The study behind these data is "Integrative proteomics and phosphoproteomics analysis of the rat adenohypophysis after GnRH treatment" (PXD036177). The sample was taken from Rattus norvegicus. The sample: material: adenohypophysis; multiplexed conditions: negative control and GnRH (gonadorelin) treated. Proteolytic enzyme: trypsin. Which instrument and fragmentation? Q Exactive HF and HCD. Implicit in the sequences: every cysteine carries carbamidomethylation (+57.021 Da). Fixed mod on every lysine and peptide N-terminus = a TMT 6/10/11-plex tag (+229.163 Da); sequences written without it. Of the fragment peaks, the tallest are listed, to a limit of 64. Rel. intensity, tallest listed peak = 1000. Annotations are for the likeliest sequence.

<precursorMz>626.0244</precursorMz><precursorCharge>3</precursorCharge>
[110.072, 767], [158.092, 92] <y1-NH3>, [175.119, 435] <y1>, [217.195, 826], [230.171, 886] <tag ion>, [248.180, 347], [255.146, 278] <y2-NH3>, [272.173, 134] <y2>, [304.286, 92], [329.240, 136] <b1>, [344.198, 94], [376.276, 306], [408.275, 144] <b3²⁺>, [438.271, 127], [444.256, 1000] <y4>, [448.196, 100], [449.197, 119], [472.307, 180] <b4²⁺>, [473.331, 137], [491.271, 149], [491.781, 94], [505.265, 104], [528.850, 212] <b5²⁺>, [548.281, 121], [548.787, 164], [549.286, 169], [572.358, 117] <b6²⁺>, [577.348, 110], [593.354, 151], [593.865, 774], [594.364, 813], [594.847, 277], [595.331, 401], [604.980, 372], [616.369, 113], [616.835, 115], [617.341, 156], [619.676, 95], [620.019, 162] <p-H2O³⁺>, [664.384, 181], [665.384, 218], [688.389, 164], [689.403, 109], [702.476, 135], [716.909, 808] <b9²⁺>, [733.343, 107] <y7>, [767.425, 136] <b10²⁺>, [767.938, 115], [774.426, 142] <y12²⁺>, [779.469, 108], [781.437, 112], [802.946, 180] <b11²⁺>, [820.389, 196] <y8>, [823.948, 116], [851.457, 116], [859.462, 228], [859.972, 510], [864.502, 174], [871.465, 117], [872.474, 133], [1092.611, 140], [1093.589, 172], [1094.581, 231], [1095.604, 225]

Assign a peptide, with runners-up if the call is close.
VKEQLSSSDTAPR
Reliability: very high, 99%

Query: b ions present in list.
b1, b3, b4, b5, b6, b9, b10 and b11.

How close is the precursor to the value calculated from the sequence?
Calculated m/z: 626.0229; error: +2.5 ppm.

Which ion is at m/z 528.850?
m/z 528.850, ion b5²⁺, the first 5 residues (VKEQL), charge 2+.